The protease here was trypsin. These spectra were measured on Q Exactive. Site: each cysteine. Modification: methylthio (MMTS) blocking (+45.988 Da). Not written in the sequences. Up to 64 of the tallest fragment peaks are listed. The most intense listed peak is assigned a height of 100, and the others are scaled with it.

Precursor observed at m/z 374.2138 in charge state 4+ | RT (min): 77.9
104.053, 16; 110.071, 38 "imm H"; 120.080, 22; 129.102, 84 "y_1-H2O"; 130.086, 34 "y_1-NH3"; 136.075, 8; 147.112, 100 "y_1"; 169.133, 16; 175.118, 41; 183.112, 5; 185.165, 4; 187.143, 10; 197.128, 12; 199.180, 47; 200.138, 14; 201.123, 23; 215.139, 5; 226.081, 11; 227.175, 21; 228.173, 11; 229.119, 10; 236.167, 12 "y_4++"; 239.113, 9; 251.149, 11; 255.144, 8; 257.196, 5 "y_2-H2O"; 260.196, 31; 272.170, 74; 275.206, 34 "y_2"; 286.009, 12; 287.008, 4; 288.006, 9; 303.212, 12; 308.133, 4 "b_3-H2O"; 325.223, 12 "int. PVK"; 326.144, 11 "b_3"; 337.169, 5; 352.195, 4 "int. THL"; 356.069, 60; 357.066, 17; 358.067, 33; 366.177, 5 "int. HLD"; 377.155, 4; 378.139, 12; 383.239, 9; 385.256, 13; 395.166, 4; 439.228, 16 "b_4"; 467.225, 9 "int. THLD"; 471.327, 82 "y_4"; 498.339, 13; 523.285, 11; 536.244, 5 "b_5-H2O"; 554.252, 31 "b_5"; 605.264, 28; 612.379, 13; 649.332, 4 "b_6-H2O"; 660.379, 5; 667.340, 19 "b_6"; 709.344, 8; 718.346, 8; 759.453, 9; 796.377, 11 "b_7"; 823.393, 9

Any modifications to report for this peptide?
None to report.

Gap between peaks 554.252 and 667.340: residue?
Spacing 113.088 -> leucine or isoleucine (L/I), residue mass 113.084.

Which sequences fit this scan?
STHLDLENIPVKK
Confidence: firm, 99%
Alternatives: -

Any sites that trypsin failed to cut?
Missed after K12; count 1.